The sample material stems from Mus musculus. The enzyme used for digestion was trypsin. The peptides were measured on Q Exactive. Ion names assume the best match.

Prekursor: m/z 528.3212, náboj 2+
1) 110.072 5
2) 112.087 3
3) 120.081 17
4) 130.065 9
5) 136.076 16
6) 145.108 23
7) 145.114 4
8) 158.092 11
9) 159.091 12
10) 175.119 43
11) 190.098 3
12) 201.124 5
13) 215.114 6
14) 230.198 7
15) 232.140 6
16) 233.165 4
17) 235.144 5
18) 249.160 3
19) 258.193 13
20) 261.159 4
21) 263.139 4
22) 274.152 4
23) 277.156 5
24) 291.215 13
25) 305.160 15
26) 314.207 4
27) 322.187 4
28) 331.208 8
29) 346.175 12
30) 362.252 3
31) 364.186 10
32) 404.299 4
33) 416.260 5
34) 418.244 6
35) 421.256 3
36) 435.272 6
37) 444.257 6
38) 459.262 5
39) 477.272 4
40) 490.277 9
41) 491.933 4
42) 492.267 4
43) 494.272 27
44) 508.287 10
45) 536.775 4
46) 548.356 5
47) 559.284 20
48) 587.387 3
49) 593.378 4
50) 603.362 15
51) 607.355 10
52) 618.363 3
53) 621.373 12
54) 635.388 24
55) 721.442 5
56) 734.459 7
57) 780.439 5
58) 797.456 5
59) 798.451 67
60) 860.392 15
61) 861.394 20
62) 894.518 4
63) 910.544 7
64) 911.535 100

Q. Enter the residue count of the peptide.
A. Its length is 7 residues.

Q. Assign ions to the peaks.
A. y1 (175.119) | y2 (322.187) | y3 (435.272) | y4 (548.356) | y5 (635.388) | y6 (798.451) | b1 (258.193) | b2 (421.256) | b3 (508.287) | b4 (621.373) | b5 (734.459) | y1-17 (158.092) | y2-17 (305.160) | y3-17 (418.244) | y5-17 (618.363) | y6-18 (780.439) | b3-18 (490.277) | b4-18 (603.362) | a1 (230.198) | a4 (593.378) | SL internal (201.124) | LF-28 internal (233.165) | LF internal (261.159) | SLL internal (314.207) | YSL-18 internal (346.175) | YSL internal (364.186) | YSLL internal (477.272) | R-17 immonium (112.087) | F immonium (120.081) | Y immonium (136.076) | whole tag (145.108)

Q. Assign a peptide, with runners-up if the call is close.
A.
#1 (itraq4)-LYSLLFR, high, 99%

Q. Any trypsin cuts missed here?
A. No, none.

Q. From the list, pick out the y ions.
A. y1, y2, y3, y4, y5 and y6.

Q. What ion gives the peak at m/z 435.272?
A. The ion y3 accounts for m/z 435.272: the last 3 residues (LFR), charge 1+.